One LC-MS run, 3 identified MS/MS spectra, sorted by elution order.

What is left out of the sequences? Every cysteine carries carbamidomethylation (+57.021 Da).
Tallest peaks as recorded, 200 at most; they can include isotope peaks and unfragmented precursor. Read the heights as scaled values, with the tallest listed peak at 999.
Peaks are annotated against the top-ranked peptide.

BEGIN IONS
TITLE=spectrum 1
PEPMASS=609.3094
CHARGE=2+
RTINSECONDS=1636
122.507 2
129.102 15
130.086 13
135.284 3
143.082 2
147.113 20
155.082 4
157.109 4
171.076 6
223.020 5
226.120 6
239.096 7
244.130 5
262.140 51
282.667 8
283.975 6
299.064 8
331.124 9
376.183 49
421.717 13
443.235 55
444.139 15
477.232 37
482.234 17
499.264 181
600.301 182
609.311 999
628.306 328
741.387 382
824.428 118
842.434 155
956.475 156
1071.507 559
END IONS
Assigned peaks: y1 at 147.113; y2 at 262.140; y3 at 376.183; y4 at 477.232; b4 at 499.264; b5 at 628.306; b6 at 741.387; b7 at 842.434; b7^2+ at 421.717; b8 at 956.475; b9 at 1071.507; y1-H2O at 129.102; y1-NH3 at 130.086; y2-H2O at 244.130; b4-NH3 at 482.234; b7-H2O at 824.428; p-H2O^2+ at 600.301; p^2+ at 609.311; internal-TND at 331.124
Peptide: RQVDQ(+0.98)LTNDK, 0.98
Chemical formula: C49H84N16O20 | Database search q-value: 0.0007 | Measured neutral mass: 1216.604 Da | Residues whose order the peaks leave open: R1-D4

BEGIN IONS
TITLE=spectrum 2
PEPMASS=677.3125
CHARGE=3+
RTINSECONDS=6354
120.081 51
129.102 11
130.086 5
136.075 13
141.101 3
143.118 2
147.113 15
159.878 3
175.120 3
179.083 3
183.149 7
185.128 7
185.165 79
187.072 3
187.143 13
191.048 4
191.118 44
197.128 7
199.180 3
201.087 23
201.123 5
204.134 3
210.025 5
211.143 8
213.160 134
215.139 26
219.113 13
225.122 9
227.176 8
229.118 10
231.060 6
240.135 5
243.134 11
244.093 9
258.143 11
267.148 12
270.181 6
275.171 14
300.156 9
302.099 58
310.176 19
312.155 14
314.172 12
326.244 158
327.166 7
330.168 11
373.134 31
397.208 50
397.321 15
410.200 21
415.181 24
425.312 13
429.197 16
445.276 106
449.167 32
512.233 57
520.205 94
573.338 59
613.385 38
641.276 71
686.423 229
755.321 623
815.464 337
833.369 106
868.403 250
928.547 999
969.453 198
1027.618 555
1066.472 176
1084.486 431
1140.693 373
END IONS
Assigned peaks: y1 at 147.113; y2 at 310.176; y3 at 397.208; y4 at 512.233; y5 at 641.276; y6 at 755.321; y7 at 868.403; y8 at 969.453; y9 at 1084.486; b2 at 219.113; b4 at 449.167; b5 at 520.205; b8 at 833.369; y1-H2O at 129.102; y1-NH3 at 130.086; y9-H2O at 1066.472; a2 at 191.118; internal-DAI at 300.156; internal-DDA at 302.099; internal-LDT-H2O at 312.155; internal-IAE at 314.172; internal-LDT at 330.168; internal-DDAI at 415.181; internal-AELD at 429.197; immonium F at 120.081; immonium Y at 136.075
Peptide: AFDDAIAELDTLNEDSYK, 0.99
Chemical formula: C88H132N20O35 | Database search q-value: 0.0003 | Measured neutral mass: 2028.916 Da | Residues whose order the peaks leave open: A1-F2, I6-E8

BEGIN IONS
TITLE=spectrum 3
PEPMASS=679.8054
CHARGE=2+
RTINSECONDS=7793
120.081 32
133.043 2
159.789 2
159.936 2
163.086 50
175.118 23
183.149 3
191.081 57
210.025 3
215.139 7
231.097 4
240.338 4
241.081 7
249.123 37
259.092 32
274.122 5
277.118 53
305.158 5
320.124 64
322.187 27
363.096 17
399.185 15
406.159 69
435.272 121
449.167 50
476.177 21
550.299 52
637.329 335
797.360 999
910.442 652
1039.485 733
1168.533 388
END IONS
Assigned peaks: y1 at 175.118; y2 at 322.187; y3 at 435.272; y4 at 550.299; y5 at 637.329; y6 at 797.360; y6^2+ at 399.185; y7 at 910.442; y8 at 1039.485; y9 at 1168.533; b1 at 191.081; b2 at 320.124; b3 at 449.167; y2-NH3 at 305.158; a1 at 163.086; internal-EE-CO at 231.097; internal-EE-H2O at 241.081; internal-EE at 259.092; internal-LC at 274.122; internal-CSD at 363.096; internal-LCSD at 476.177; immonium F at 120.081; immonium C(cam) at 133.043
Peptide: (+43.01)-FEELCSDLFR, 0.85
Chemical formula: C59H87N15O20S | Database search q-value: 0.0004 | Measured neutral mass: 1357.596 Da | Residues whose order the peaks leave open: none

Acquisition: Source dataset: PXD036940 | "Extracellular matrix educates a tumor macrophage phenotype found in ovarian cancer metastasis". The sample under study is from Homo sapiens. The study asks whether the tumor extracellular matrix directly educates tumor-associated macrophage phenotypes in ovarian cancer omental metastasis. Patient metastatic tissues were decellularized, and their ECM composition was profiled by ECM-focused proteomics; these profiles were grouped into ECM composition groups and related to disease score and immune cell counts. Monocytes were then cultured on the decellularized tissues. Experimental condition: clinical group: ovarian cancer metastasis; extract: ECM enrichment, urea solubilization, trypsin digest. The digestion used trypsin. Mass spectrometer used: Q Exactive.